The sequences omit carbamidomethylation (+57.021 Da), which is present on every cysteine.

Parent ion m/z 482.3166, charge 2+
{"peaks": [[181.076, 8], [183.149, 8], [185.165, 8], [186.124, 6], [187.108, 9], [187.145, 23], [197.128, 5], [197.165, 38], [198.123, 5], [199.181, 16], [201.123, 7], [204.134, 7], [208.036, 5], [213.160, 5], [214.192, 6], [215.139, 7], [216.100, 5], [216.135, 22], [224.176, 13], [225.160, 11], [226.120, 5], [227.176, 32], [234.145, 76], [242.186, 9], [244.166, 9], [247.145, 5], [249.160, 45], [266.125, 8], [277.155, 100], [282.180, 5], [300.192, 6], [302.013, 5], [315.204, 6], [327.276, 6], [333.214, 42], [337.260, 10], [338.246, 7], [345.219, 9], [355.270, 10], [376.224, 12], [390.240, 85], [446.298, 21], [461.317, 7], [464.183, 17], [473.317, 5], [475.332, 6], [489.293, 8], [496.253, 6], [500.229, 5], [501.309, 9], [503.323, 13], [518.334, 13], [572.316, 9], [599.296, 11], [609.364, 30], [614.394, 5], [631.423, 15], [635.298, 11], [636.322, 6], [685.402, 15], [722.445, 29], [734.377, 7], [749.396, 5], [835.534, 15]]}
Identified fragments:
- 234.145: y2 +SK
- 333.214: y3 +V
- 227.176: b2 +LL
- 503.323: b4 +IY
- 631.423: b5 +K
- 216.135: y2-H2O
- 315.204: y3-H2O
- 614.394: b5-NH3
- 199.181: a2
- 390.240: internal LIY
- 518.334: internal LIYK
Sequences that fit:
1) LLIYKVSK, probability 90%
Modifications: none | Elemental formula: C47H82N10O11 | Bonds covered: 4 of 7 | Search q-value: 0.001 | Precursor neutral mass: 962.619 Da | Stretches of unproven order: I3-Y4, S7-K8

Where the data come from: The digesting enzyme was trypsin. The instrument in this experiment was Q Exactive; ions were fragmented by HCD.